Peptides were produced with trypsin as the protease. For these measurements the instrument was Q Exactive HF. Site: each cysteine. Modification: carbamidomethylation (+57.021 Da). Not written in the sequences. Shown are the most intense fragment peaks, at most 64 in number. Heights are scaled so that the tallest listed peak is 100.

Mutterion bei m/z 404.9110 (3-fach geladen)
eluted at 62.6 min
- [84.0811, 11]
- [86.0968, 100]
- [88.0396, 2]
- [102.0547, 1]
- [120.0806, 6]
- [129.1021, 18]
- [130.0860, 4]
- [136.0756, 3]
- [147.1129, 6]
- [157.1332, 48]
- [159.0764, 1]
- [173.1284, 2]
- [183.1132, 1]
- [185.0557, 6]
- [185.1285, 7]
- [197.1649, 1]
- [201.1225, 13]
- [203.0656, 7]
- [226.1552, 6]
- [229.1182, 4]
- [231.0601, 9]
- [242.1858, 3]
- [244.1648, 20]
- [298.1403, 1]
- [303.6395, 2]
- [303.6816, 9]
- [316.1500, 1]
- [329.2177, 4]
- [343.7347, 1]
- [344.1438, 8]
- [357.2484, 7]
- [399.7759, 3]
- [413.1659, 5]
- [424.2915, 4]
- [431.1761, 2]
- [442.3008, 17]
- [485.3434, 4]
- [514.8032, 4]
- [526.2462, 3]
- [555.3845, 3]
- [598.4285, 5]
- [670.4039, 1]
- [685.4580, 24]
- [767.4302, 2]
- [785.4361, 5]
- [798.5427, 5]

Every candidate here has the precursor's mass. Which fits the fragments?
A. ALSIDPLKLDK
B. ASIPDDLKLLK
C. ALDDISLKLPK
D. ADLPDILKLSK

C fits best. Count the b and y ions that match: 3 for A, 2 for B, 10 for C and 1 for D.

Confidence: confident
Peak assignments: 147.11 [y1+]; 244.16 [y2+]; 357.25 [y3+]; 485.34 [y4+]; 598.43 [y5+]; 685.46 [y6+]; 798.54 [y7+]; 399.78 [y7++]; 514.80 [y9++]; 185.13 [b2+]; 129.10 [y1-H2O+]; 130.09 [y1-NH3+]; 226.16 [y2-H2O+]; 157.13 [a2+]; 173.13 [int IS-CO]; 183.11 [int IS-H2O]; 201.12 [int IS]; 203.07 [int DD-CO]; 229.12 [int LD]; 231.06 [int DD]; 242.19 [int LK]; 298.14 [int DIS-H2O]; 316.15 [int DIS]; 329.22 [int SLK]; 344.14 [int LDD]; 431.18 [int DDIS]; 442.30 [int ISLK]; 84.08 [immonium K-NH3]; 86.10 [immonium L/I]; 88.04 [immonium D]